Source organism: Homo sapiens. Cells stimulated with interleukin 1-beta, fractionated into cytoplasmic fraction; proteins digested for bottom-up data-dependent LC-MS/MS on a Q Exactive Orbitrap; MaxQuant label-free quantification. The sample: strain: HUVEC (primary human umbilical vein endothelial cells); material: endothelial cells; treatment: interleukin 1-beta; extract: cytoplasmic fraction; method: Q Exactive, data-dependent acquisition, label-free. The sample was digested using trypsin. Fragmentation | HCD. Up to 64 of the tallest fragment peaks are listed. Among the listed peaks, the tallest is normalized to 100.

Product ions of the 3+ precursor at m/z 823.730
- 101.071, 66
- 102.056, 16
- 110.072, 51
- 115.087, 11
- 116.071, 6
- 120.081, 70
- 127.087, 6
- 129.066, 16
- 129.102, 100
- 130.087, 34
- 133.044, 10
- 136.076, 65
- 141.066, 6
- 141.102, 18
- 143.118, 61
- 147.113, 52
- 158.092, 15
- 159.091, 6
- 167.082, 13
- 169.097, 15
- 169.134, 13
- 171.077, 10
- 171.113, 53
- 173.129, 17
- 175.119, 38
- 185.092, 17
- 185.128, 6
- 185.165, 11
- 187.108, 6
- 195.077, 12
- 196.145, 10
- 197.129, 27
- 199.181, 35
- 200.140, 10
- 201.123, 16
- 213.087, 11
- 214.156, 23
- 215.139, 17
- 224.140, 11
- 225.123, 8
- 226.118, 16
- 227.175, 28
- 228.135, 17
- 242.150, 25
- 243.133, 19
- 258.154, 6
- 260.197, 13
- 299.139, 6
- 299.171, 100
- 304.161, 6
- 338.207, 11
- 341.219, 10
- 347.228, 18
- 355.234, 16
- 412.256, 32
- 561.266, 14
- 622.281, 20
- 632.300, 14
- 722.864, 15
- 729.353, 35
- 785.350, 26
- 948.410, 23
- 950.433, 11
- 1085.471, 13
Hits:
1. AVQLLLETSADNQHYYC[Carbamidomethyl]DSLK as its M+1 isotope (prob. 85%)
PTMs: carbamidomethylation on C17; Calculated monoisotopic mass: 2467.1689 Da; Bond coverage: 10 of 20; From protein: WD repeat-containing protein 11 (WDR11, Q9BZH6); Location: 1013-1033
Labelled peaks: 147.113 -> y1, 260.197 -> y2, 347.228 -> y3, 622.281 -> y5, 785.350 -> y6, 948.410 -> y7, 1085.471 -> y8, 171.113 -> b2, 299.171 -> b3, 412.256 -> b4, 129.102 -> y1-H2O, 130.087 -> y1-NH3, 143.118 -> a2, 341.219 -> int(VQL), 355.234 -> int(QLL), 101.071 -> Imm-Q, 102.056 -> Imm-E, 110.072 -> Imm-H, 133.044 -> Imm-C(cam), 136.076 -> Imm-Y